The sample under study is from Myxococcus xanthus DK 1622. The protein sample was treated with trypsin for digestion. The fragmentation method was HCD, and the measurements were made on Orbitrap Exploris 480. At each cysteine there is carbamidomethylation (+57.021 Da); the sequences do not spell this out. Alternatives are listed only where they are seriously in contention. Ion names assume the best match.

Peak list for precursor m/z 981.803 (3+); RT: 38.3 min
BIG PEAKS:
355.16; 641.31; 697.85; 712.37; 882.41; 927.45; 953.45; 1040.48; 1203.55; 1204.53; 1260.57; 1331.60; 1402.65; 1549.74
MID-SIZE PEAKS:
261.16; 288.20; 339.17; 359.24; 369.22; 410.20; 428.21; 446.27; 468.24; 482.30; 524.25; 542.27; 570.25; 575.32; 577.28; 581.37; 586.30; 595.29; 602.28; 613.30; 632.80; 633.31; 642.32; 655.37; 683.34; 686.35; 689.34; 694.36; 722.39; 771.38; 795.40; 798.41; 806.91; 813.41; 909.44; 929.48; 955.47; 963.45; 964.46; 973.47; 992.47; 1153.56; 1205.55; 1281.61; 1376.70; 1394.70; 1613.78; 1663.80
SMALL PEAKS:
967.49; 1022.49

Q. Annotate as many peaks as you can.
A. y(2) +LR (288.20) | y(3) +A (359.24) | y(4) +S (446.27) | y(5) +E (575.32) | y(6) +F (722.39) | y(7) +C (882.41) | y(8) +A (953.45) | y(9) +S (1040.48) | y(10) +Y (1203.55) | y(10)^2 (602.28) | y(11) +G (1260.57) | y(12) +A (1331.60) | y(13) +A (1402.65) | y(14) +F (1549.74) | b(5) (428.21) | b(8) +GGA (613.30) | b(9) +V (712.37) | b(10) +T (813.41) | b(11) +N (927.45) | b(13) +PE (1153.56) | b(14) +Q (1281.61) | b(15) +L (1394.70) | y(9)-H2O (1022.49) | b(4)-H2O (339.17) | b(5)-H2O (410.20) | b(7)-H2O (524.25) | b(8)-H2O (595.29) | b(9)-H2O (694.36) | b(10)-H2O (795.40) | b(11)-H2O (909.44) | b(15)-H2O (1376.70) | int. LF (261.16) | int. PEQ (355.16)

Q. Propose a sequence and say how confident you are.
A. ELGGAGGAVTNPEQLFAAGYSACFESALR
Estimated confidence: very high